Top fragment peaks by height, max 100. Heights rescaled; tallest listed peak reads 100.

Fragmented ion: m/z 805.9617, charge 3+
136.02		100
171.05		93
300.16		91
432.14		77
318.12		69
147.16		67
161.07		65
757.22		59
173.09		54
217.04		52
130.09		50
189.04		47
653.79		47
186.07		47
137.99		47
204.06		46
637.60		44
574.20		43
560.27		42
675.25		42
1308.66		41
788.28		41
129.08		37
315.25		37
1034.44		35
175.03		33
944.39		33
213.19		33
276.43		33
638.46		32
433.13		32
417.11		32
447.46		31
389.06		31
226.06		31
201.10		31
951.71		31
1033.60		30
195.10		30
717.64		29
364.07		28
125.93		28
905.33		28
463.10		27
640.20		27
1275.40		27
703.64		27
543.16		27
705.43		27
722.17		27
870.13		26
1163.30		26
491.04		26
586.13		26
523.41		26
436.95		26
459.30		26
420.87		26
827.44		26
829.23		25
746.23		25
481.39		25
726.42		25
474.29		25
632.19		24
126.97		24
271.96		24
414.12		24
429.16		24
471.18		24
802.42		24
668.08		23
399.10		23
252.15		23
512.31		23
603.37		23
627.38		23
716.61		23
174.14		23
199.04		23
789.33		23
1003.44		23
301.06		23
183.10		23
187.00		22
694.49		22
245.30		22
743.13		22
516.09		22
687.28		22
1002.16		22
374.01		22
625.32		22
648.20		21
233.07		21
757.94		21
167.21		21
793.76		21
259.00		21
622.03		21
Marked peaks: 147.16 [y1], 1003.44 [y8], 189.04 [b2], 318.12 [b3], 417.11 [b4], 129.08 [y1-H2O], 432.14 [y4-H3PO4], 560.27 [y5-H3PO4], 640.20 [y5-H2O], 675.25 [y6-H3PO4], 905.33 [y8-H3PO4], 1034.44 [y9-H3PO4], 399.10 [b4-H2O], 161.07 [a2], 136.02 [Imm-Y]
Likeliest peptide: TSEVYSDDEEEEDDDKS(ph)SEK [toss-up]; or TSEVYSDDEEEEDDDKSS(ph)EK [toss-up]
Same sequence; the site is what is uncertain.
Protein match: RNA polymerase-associated protein RTF1 homolog (Rtf1, A2AQ19)

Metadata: Sample source (organism): Mus musculus. The data come from Orbitrap Fusion Lumos. Fragment m/z values are accurate only to about 0.5.